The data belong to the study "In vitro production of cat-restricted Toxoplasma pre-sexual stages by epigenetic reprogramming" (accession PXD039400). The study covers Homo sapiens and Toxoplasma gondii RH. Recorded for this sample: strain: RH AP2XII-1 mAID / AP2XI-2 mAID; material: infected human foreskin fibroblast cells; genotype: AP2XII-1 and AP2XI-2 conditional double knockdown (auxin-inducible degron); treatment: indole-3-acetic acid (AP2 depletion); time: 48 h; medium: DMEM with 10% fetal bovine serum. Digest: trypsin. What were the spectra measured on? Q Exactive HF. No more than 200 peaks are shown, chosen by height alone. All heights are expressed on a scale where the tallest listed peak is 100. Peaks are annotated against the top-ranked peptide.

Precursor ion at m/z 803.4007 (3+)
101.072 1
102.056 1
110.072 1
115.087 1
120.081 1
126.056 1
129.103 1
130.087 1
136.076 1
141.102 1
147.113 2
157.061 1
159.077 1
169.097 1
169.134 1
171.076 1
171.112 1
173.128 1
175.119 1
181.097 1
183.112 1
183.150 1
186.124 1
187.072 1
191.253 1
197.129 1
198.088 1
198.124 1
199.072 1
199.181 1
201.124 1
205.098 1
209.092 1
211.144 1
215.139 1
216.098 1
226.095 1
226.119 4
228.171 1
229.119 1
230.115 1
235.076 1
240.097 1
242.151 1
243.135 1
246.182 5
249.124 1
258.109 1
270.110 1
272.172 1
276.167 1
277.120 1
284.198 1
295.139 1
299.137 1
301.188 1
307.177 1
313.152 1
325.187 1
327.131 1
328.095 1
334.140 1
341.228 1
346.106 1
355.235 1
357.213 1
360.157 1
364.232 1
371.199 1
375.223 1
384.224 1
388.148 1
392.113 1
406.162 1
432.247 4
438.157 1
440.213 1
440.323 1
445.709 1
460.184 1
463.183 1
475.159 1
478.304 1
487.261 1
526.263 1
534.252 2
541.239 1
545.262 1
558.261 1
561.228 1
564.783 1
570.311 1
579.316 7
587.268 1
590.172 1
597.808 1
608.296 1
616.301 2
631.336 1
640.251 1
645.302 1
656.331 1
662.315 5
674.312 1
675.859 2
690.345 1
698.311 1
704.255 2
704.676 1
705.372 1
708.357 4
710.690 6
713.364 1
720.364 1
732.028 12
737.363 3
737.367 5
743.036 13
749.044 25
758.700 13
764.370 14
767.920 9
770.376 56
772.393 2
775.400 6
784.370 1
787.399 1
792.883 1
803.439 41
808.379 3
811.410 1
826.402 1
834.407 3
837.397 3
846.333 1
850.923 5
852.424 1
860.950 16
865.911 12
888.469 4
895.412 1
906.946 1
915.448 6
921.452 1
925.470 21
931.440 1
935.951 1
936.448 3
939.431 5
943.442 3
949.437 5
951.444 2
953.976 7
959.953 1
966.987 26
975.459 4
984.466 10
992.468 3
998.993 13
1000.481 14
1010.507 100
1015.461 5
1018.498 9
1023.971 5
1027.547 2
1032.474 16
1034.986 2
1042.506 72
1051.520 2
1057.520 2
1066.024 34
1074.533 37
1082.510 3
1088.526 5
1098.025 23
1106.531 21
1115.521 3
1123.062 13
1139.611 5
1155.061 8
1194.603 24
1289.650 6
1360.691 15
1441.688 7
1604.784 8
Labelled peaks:
147.113 y1
246.182 y2
375.223 y3
432.247 y4
579.316 y5
708.357 y6
837.397 y7
984.466 y8
1194.603 y10
597.808 y10++
675.859 y11++
767.920 y13++
860.950 y15++
925.470 y16++
998.993 y17++
1042.506 y18++
1106.531 y19++
1155.061 y20++
770.376 y20+++
197.129 b2
325.187 b3
656.331 b12++
850.923 b15++
915.448 b16++
129.103 y1-H2O
130.087 y1-NH3
228.171 y2-H2O
357.213 y3-H2O
690.345 y6-H2O
966.987 y17-CH4SO++
1010.507 y18-CH4SO++
1074.533 y19-CH4SO++
1098.025 y19-NH3++
1123.062 y20-CH4SO++
307.177 b3-H2O
541.239 b5-H2O
169.134 a2
258.109 internal-DAA
295.139 internal-PQS-H2O
313.152 internal-PQS
334.140 internal-EFG
341.228 internal-ALR
388.148 internal-FEE-H2O
392.113 internal-M(+15.99)ED
406.162 internal-FEE
460.184 internal-PQSM(+15.99)
463.183 internal-EEFG
616.301 internal-PIFEE
704.255 internal-PQSM(+15.99)ED
101.072 immonium Q
102.056 immonium E
120.081 immonium F
Assignment: VPQSM(+15.99)EDAALRPIFEEFGEVK - near certain, 99%
Calculated monoisotopic mass: 2407.1730 Da; Matched intensity: 56%; Cleavages seen: 18 of 20; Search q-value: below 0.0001; From protein: CELF family protein, putative (BN1205_059020, A0A0F7UNU4); Position in protein: 44-64; Taxon: Toxoplasma gondii; Observed mass: 2407.180 Da; Stretches of unproven order: D7-A8, A9-L10